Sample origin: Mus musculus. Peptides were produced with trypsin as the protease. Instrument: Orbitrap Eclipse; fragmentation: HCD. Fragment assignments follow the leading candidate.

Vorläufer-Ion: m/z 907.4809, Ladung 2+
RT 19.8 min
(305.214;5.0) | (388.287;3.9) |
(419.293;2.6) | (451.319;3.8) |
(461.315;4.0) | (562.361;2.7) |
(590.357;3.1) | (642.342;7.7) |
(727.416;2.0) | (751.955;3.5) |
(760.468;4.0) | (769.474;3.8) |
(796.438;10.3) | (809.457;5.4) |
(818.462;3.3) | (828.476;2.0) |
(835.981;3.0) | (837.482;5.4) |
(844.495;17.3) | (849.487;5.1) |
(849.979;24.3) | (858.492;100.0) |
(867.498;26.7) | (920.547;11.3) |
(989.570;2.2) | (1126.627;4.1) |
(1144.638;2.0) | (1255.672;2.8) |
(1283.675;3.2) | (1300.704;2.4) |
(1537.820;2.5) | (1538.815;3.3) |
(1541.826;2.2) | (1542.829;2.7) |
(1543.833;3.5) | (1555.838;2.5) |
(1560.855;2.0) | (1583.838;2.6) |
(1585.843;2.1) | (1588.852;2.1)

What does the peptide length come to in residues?
9 residues long.

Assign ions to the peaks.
{"tag ion": 305.21, "y1+": 451.32, "b1+": 461.32, "a2+": 562.36, "b2+": 590.36, "b3+": 727.42, "b4-H3PO4+": 796.44, "precursor-H3PO4++": 858.49, "y5+": 920.55, "y6-H3PO4+": 989.57, "y7-H3PO4+": 1126.63, "y8-H3PO4+": 1255.67}

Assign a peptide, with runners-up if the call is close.
[+304.2071]-REHS[+79.9663]PSREK[+304.2071]
Assignment confidence: 0.99

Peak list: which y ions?
y1 and y5.

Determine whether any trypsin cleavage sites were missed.
n = 2; after R1 and R7.

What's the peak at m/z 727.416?
m/z 727.416 represents b3+, namely the first 3 residues (REH), charge 1+.

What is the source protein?
Pre-mRNA-splicing factor 38B (Prpf38b, Q80SY5), residues 484 to 492.